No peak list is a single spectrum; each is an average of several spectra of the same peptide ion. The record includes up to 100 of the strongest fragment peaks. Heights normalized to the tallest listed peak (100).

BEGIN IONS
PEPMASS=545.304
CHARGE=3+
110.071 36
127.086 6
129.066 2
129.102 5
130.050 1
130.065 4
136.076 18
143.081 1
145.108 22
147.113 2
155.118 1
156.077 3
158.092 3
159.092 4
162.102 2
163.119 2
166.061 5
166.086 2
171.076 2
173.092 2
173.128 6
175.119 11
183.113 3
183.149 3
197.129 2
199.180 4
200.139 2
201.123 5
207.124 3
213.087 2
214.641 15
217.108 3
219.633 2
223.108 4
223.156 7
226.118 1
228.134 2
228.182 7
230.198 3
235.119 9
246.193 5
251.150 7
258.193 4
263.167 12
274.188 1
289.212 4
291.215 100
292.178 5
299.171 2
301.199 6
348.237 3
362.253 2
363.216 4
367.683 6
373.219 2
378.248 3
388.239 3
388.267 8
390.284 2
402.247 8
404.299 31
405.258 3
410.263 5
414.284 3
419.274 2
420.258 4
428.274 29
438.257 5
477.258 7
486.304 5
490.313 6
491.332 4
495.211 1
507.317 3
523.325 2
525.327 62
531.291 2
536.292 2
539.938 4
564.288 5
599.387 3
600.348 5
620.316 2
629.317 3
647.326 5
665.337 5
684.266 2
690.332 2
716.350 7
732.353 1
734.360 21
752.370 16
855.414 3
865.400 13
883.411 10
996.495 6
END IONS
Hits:
1. [iTRAQ4plex]-FANSTSMLIPHK[iTRAQ4plex] (firm)
Modifications: an iTRAQ 4-plex tag on the N-terminus and an iTRAQ 4-plex tag on K12
Formula: C68[13C]6H120N18[15N]2O19S
Monoisotopic mass: 1632.8901 Da
Share of listed intensity explained: 57%
Residues the ladder does not order: none
Fragment matches:
291.22 y(1)+
428.27 y(2)+
214.64 y(2)++
525.33 y(3)+
263.17 y(3)++
292.18 b(1)+
363.22 b(2)+
477.26 b(3)+
564.29 b(4)+
665.34 b(5)+
752.37 b(6)+
883.41 b(7)+
996.50 b(8)+
274.19 y(1)-NH3+
410.26 y(2)-H2O+
507.32 y(3)-H2O+
647.33 b(5)-H2O+
734.36 b(6)-H2O+
865.40 b(7)-H2O+
536.29 a(4)+
855.41 a(7)+
207.12 internal PH-CO
235.12 internal PH
110.07 immonium H
145.11 tag ion

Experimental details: The biological source of the sample is Plasmodium falciparum. The data were collected using HCD fragmentation.